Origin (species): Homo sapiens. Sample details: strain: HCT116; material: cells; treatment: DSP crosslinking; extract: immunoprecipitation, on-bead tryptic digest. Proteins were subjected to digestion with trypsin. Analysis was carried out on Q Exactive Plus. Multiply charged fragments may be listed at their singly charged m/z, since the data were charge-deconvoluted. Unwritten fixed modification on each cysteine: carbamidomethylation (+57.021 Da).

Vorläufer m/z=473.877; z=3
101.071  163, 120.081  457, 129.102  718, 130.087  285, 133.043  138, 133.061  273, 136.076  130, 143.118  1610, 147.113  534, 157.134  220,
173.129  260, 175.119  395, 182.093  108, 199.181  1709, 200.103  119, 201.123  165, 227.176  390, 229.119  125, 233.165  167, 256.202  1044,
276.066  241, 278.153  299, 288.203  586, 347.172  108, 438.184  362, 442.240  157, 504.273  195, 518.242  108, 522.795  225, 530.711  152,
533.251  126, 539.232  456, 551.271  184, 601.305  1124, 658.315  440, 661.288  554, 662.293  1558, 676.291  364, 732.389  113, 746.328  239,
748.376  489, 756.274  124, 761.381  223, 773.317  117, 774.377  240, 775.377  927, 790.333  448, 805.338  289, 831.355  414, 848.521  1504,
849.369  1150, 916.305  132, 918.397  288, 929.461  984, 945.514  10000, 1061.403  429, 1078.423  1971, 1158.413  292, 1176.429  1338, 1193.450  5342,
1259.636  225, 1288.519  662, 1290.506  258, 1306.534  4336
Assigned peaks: 101.071 [Q immonium] | 129.102 [y1-H2O] | 130.087 [y1-NH3] | 133.043 [C(cam) immonium] | 147.113 [y1] | 199.181 [a2] | 227.176 [b2] | 278.153 [y2] | 438.184 [y3] | 530.711 [y8-H2O^2] | 539.232 [y4] | 676.291 [y5] | 790.333 [y6] | 918.397 [y7] | 1061.403 [y8-NH3] | 1078.423 [y8] | 1176.429 [y9-NH3] | 1193.450 [y9] | 1288.519 [y10-H2O] | 1306.534 [y10]
First choice: ILDCQNHTCMK [very strong]
Modified residues: only the fixed ones
Elemental formula: C56H94N18O19S3
Share of listed intensity explained: 42%
Backbone bonds with an ion: 10 of 10
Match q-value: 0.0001